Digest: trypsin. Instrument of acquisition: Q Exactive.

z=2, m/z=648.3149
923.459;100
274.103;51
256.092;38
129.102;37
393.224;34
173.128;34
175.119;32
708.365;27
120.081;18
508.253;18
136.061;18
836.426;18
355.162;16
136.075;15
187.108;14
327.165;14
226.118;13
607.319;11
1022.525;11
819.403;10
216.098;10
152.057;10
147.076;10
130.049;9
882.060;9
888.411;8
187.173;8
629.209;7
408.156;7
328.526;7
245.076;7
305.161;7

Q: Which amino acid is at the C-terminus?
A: Arginine, i.e. R.

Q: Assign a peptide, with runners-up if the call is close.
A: GDTVSQTVDAFR (99%)

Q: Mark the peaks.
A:
120.081: immonium F
175.119: y1
187.108: internal VS
216.098: internal SQ
256.092: b3-H2O
274.103: b3
305.161: y2-NH3
355.162: b4-H2O
393.224: y3
508.253: y4
607.319: y5
708.365: y6
819.403: y7-NH3
836.426: y7
923.459: y8
1022.525: y9

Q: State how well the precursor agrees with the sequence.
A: Computed m/z 648.3149, giving -0.1 ppm error.

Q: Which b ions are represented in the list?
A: b3.